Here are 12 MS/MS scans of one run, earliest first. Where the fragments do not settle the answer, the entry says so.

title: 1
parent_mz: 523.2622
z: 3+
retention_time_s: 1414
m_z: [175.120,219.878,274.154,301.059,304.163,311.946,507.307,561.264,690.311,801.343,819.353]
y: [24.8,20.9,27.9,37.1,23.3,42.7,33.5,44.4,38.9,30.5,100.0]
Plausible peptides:
#1 KIQHELEEAE[+57.0215]ER: less likely
#2 KLQHELEEAE[+57.0215]ER: less likely
The sequence fits with Ile and with Leu.
Observed mass: 1566.765 Da
Interpreted peaks, taking the likeliest candidate:
  175.12 y1
  304.16 y2
  507.31 b4
  561.26 y4
  690.31 y5
  801.34 y6-H2O
  819.35 y6

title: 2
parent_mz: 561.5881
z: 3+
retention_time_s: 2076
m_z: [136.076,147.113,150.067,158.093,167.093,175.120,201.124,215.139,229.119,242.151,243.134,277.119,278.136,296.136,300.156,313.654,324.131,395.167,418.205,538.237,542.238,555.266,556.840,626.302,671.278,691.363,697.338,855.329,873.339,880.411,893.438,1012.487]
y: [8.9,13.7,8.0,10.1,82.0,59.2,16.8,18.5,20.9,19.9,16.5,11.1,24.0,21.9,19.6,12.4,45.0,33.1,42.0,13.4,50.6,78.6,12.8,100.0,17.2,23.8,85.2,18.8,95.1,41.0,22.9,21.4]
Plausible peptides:
#1 [+57.0215]-HEAFESDLAAHQDR: about even
#2 H[+57.0215]EAFESDLAAHQDR: less likely
These differ only in where the modification sits.
Observed mass: 1681.742 Da
Interpreted peaks, taking the likeliest candidate:
  158.09 y1-NH3
  167.09 a1
  175.12 y1
  201.12 internal-DL-CO
  229.12 internal-DL
  277.12 internal-FE
  278.14 y4++
  296.14 a2
  300.16 internal-DLA
  313.65 y5++
  324.13 b2
  395.17 b3
  418.21 y3
  538.24 y4-NH3
  542.24 b4
  555.27 y4
  626.30 y5
  671.28 b5
  697.34 y6
  855.33 b7-H2O
  873.34 b7
  1012.49 y9

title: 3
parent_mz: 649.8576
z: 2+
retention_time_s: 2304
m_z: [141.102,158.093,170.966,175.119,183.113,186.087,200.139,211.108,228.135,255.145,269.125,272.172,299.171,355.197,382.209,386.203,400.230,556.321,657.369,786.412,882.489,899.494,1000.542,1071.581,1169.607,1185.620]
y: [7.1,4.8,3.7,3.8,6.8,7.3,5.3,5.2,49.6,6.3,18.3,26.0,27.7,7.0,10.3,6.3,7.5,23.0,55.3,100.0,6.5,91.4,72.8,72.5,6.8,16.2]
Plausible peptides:
#1 INATLETK[+27.9949]QPR: highly likely
Modifications: formylation on K8 | Theoretical neutral mass: 1297.6990 Da | Observed mass: 1297.701 Da | Residues the ladder does not order: T4-L5
Interpreted peaks:
  158.09 y1-NH3
  175.12 y1
  186.09 internal-NA
  200.14 a2
  211.11 b2-NH3
  228.14 b2
  255.15 y2-NH3
  272.17 y2
  299.17 b3
  382.21 b4-H2O
  386.20 internal-TK[+27.9949]Q
  400.23 y3
  556.32 y4
  657.37 y5
  786.41 y6
  1000.54 y8
  1071.58 y9
  1185.62 y10

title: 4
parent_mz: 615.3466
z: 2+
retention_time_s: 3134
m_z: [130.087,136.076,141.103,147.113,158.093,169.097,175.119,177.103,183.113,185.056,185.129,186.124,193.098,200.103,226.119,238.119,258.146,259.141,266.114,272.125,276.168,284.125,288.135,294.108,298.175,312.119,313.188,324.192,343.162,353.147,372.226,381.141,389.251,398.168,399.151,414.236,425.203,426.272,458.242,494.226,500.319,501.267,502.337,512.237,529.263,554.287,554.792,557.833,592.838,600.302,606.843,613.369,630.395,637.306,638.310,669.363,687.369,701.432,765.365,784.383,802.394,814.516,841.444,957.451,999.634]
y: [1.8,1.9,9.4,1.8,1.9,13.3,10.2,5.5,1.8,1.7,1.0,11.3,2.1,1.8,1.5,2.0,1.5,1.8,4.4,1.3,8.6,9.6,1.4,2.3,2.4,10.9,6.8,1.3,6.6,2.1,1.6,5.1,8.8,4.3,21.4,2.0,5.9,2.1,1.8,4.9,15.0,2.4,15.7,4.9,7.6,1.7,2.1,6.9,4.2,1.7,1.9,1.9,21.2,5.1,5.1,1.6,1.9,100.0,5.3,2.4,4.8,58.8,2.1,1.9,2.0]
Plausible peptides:
#1 DDK[+57.0215]LAQLITR: more likely than not
Observed mass: 1228.679 Da
Interpreted peaks:
  158.09 y1-NH3
  175.12 y1
  185.13 internal-LA
  200.10 internal-AQ
  259.14 y2-NH3
  276.17 y2
  313.19 internal-LAQ
  372.23 y3-NH3
  389.25 y3
  398.17 b3-H2O
  399.15 b3-NH3
  414.24 internal-DK[+57.0215]L
  426.27 internal-LAQL
  500.32 y8++
  501.27 a4
  502.34 y4
  512.24 b4-NH3
  529.26 b4
  557.83 y9++
  600.30 b5
  613.37 y5-NH3
  630.40 y5
  701.43 y6
  814.52 y7
  841.44 b7
  999.63 y8

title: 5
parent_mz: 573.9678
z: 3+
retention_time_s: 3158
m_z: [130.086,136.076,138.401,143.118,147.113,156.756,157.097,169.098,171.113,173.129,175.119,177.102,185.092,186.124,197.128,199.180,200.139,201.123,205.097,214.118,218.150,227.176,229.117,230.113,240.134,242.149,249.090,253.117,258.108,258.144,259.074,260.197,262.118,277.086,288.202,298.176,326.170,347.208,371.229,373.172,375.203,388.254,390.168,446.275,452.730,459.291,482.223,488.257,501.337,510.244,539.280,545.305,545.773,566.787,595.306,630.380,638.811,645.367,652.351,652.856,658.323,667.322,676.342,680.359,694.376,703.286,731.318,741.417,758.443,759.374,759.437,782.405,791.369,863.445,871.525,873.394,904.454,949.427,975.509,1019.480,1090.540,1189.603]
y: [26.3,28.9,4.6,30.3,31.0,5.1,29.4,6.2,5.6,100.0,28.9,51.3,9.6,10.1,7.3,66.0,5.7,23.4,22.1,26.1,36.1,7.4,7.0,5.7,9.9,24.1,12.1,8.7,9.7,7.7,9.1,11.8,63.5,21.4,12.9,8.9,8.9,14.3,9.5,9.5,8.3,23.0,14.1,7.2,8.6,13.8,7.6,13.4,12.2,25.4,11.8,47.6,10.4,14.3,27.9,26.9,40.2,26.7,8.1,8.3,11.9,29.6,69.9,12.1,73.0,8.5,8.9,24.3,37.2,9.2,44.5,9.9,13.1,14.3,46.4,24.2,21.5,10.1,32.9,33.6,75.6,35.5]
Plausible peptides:
#1 GVGFGLVDSEK[+57.0215]DAAVAK: about even
#2 GVGFGLVDSEKD[+57.0215]AAVAK: less likely
These differ only in where the modification sits.
Observed mass: 1718.882 Da
Interpreted peaks, taking the likeliest candidate:
  130.09 y1-NH3
  147.11 y1
  157.10 b2
  186.12 a3
  200.14 y2-H2O
  201.12 y2-NH3
  214.12 b3
  218.15 y2
  242.15 internal-AAV
  258.11 internal-DAA
  262.12 internal-GFG
  371.23 y4-NH3
  375.20 internal-GFGL
  388.25 y4
  459.29 y5
  488.26 y9++
  545.77 y10++
  595.31 y11++
  680.36 y13++
  759.44 y7
  782.41 y15++
  975.51 y9
  1090.54 y10
  1189.60 y11

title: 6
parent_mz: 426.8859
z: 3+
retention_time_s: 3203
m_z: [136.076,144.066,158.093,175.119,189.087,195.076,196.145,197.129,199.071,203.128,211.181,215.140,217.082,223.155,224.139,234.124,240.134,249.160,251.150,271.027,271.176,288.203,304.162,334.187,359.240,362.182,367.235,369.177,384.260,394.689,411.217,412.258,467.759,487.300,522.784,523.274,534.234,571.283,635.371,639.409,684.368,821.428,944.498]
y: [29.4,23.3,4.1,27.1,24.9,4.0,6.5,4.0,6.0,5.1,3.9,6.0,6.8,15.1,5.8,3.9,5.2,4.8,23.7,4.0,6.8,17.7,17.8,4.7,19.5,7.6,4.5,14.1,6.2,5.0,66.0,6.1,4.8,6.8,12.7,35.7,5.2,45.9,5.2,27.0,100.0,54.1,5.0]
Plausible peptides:
#1 DTQLHLD[-18.0106]DALR: about even
#2 DTQLHLDD[-18.0106]ALR: about even
These differ only in where the modification sits.
Observed mass: 1277.636 Da
Interpreted peaks, taking the likeliest candidate:
  158.09 y1-NH3
  175.12 y1
  189.09 a2
  199.07 b2-H2O
  217.08 b2
  223.16 internal-LH-CO
  251.15 internal-LH
  271.18 y2-NH3
  288.20 y2
  359.24 y3
  411.22 y7++
  467.76 y8++
  522.78 y9-H2O++
  523.27 y9-NH3++
  571.28 y5
  684.37 y6
  821.43 y7

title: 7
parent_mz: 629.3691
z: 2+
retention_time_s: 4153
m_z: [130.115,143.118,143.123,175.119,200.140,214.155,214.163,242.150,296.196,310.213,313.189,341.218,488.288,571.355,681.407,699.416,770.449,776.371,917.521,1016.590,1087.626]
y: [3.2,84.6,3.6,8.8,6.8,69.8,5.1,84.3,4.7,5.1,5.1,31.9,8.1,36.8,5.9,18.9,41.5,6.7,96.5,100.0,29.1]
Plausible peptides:
#1 [+57.0215]-LAVFAQPIVSR: highly likely
Modifications: carbamidomethylation on the N-terminus | Theoretical neutral mass: 1256.7241 Da | Observed mass: 1256.724 Da | Residues the ladder does not order: P7-S10
Interpreted peaks:
  143.12 a1
  175.12 y1
  214.16 a2
  242.15 b2
  310.21 internal-PIV
  341.22 b3
  488.29 b4
  571.36 y5
  681.41 y6-H2O
  699.42 y6
  770.45 y7
  917.52 y8
  1016.59 y9
  1087.63 y10

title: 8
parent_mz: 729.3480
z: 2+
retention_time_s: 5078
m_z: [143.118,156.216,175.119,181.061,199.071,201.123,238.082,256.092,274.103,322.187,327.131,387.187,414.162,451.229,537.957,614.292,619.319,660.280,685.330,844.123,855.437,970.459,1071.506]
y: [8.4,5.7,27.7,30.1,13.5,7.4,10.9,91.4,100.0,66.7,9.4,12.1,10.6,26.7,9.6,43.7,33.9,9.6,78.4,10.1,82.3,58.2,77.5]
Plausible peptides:
#1 [+27.9949]-STGLTDGIAYEFR: highly likely
Modifications: formylation on the N-terminus | Theoretical neutral mass: 1456.6834 Da | Observed mass: 1456.681 Da | Residues the ladder does not order: S1-G3
Interpreted peaks:
  175.12 y1
  199.07 b2-H2O
  256.09 b3-H2O
  274.10 b3
  322.19 y2
  387.19 b4
  451.23 y3
  614.29 y4
  660.28 b7
  685.33 y5
  855.44 y7
  970.46 y8
  1071.51 y9

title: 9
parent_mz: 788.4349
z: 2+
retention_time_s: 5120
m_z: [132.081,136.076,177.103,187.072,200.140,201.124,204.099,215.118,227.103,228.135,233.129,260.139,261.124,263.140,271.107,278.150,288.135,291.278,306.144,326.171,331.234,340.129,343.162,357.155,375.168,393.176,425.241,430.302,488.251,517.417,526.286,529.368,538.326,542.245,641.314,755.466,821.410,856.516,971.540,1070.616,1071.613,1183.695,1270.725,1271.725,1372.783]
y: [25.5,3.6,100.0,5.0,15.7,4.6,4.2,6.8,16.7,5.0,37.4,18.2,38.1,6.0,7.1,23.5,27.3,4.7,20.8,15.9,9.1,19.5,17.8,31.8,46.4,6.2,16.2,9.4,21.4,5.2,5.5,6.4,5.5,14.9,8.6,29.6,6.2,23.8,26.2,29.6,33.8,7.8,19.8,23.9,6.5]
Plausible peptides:
#1 [+57.0215]-FTSIVDTPEVVLAK: more likely than not
Observed mass: 1574.855 Da
Interpreted peaks:
  177.10 a1
  200.14 y2-H2O
  201.12 y2-NH3
  227.10 internal-PE
  278.15 a2
  288.14 b2-H2O
  306.14 b2
  326.17 internal-PEV
  331.23 y3
  375.17 b3-H2O
  393.18 b3
  425.24 internal-PEVV
  430.30 y4
  488.25 b4-H2O
  529.37 y5
  538.33 internal-PEVVL
  755.47 y7
  821.41 b7
  856.52 y8
  971.54 y9
  1070.62 y10
  1071.61 y10 M+1
  1183.70 y11
  1270.73 y12
  1271.73 y12 M+1

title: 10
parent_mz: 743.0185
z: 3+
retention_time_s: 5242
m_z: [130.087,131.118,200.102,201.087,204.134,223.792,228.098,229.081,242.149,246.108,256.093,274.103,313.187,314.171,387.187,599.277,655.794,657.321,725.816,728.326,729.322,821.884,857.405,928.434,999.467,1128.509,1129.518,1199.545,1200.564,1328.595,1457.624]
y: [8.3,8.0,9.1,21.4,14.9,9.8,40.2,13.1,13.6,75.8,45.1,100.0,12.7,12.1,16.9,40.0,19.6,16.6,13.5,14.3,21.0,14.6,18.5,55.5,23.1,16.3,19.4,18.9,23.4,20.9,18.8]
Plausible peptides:
#1 [+57.0215]-SELQAALEEAEASLEHEEGK: more likely than not
Observed mass: 2226.034 Da
Interpreted peaks:
  130.09 y1-NH3
  200.10 internal-QA
  201.09 internal-EA
  204.13 y2
  242.15 internal-LQ
  246.11 a2
  256.09 b2-H2O
  274.10 b2
  313.19 internal-LQA
  314.17 internal-ALE
  387.19 b3
  599.28 y5
  655.79 y12-H2O++
  657.32 b6
  728.33 y6
  729.32 y13++
  928.43 y8
  999.47 y9
  1128.51 y10
  1129.52 y10 M+1
  1199.55 y11
  1328.60 y12
  1457.62 y13

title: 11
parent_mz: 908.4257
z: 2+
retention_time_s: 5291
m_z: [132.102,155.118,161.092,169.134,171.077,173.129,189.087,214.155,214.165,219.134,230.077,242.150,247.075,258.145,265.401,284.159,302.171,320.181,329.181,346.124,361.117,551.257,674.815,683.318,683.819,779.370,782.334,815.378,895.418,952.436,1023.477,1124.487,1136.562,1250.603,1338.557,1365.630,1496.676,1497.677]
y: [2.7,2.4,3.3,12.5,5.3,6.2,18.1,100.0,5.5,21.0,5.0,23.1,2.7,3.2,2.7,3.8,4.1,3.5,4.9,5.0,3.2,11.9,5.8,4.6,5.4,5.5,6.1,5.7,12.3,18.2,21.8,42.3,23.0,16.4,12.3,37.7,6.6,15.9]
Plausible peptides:
#1 [+57.0215]-AISEELDHALNDMTSI: more likely than not
Observed mass: 1814.837 Da
Interpreted peaks:
  132.10 y1
  161.09 internal-TS-CO
  171.08 internal-TS-H2O
  189.09 internal-TS
  214.16 a2
  219.13 y2
  230.08 internal-ND
  242.15 b2
  247.08 internal-DM
  302.17 y3-H2O
  320.18 y3
  329.18 b3
  346.12 internal-SEE
  361.12 internal-NDM
  683.32 b12++
  683.82 b12++ M+1
  815.38 b7
  952.44 b8
  1023.48 b9
  1136.56 b10
  1250.60 b11
  1365.63 b12
  1496.68 b13

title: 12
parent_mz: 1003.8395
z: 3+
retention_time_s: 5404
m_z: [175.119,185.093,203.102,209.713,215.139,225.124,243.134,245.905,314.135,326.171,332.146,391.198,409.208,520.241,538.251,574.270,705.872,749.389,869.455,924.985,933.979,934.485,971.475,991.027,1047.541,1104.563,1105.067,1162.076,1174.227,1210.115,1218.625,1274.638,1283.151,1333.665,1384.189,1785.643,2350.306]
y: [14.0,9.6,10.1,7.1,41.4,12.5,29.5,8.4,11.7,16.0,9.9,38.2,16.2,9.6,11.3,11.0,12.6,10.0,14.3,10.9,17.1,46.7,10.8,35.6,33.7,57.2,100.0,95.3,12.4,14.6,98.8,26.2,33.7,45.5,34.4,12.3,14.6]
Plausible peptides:
#1 ELTTEIDNNIEQISSYK[+27.9949]SEITELRR: less likely
Observed mass: 3008.497 Da
Interpreted peaks:
  175.12 y1
  185.09 internal-TT-H2O
  203.10 internal-TT
  215.14 a2
  225.12 b2-H2O
  243.13 b2
  314.14 internal-TTE-H2O
  326.17 b3-H2O
  332.15 internal-TTE
  574.27 b5
  869.46 y14++
  924.99 y15-H2O++
  933.98 y15++
  1047.54 y17++
  1104.56 y18++
  1105.07 y18++ M+1
  1162.08 y19++
  1210.12 y20-NH3++
  1218.63 y20++
  1274.64 y21-NH3++
  1283.15 y21++
  1333.67 y22++
  1384.19 y23++

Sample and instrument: The sample under study is from Mus musculus. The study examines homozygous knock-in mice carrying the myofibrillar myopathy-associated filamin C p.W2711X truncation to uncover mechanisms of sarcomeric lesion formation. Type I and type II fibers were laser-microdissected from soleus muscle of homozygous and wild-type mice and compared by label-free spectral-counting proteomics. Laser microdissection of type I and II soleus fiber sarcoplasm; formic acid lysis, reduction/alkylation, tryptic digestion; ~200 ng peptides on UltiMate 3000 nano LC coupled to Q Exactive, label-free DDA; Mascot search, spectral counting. The sample: material: soleus muscle fiber sarcoplasm, laser-microdissected; extract: tryptic digest. Protease for the digest: trypsin. These spectra were measured on Q Exactive.